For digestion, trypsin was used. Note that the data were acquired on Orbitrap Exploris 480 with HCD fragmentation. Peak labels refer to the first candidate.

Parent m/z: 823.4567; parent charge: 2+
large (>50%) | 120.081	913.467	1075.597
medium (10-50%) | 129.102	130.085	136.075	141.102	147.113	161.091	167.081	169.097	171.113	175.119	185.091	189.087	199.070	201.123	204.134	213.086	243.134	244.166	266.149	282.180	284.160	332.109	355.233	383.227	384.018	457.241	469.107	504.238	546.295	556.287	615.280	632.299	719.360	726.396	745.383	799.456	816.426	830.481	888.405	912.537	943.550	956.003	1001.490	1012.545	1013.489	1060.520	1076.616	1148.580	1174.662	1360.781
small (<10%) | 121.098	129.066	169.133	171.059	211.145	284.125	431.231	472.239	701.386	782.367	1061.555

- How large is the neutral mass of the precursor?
  The m/z less the proton mass (1.00728), all multiplied by 2, is 1644.899 Da.

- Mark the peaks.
    129.10 y1-H2O
  130.09 y1-NH3
  136.08 immonium Y
  147.11 y1
  161.09 a2
  189.09 b2
  244.17 y2
  266.15 PSV-H2O internal
  284.16 PSV internal
  383.23 PSVV internal
  472.24 b5
  546.30 PSVVY internal
  799.46 y7
  912.54 y8
  1075.60 y9
  1174.66 y10
  1360.78 y12

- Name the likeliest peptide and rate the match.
  TSPSVVYIEAIELPK
Match probability: 0.99
Apparently also in the isolation window: LGYSKPALIESTFFPALQGENGK (3+, m/z 823.10): b2 171.11, y2 204.13, y5 504.24, y6 632.30, y7 745.38, b8 830.48, y9 913.47